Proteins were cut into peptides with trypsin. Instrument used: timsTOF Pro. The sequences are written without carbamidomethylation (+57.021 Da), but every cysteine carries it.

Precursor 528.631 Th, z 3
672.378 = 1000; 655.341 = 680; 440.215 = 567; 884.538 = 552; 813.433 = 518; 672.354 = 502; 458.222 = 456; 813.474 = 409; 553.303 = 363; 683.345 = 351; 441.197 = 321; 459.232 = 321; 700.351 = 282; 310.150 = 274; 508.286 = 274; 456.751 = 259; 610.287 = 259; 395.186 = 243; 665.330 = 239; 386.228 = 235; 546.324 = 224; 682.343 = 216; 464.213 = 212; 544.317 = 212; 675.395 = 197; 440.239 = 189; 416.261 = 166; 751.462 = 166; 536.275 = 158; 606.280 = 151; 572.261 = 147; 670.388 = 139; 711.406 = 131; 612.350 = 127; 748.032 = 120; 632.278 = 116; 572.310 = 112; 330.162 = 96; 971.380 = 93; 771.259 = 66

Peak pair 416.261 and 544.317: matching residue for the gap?
Gap of 128.056 observed, consistent with residue mass 128.059 for glutamine (Q).

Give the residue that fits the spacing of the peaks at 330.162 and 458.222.
Taking the difference yields 128.060, in agreement with glutamine (Q), residue mass 128.059.

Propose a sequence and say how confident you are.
{"EISQLEIVQQAGIR": "99%"}

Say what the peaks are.
416.261 [y4+], 544.317 [y5+], 672.378 [y6+], 386.228 [y7++], 884.538 [y8+], 330.162 [b3+], 458.222 [b4+], 700.351 [b6+], 813.433 [b7+], 655.341 [y6-NH3+], 440.215 [b4-H2O+], 441.197 [b4-NH3+], 553.303 [b5-H2O+], 682.343 [b6-H2O+], 672.354 [a6+]

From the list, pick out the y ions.
y4, y5, y6, y7 and y8.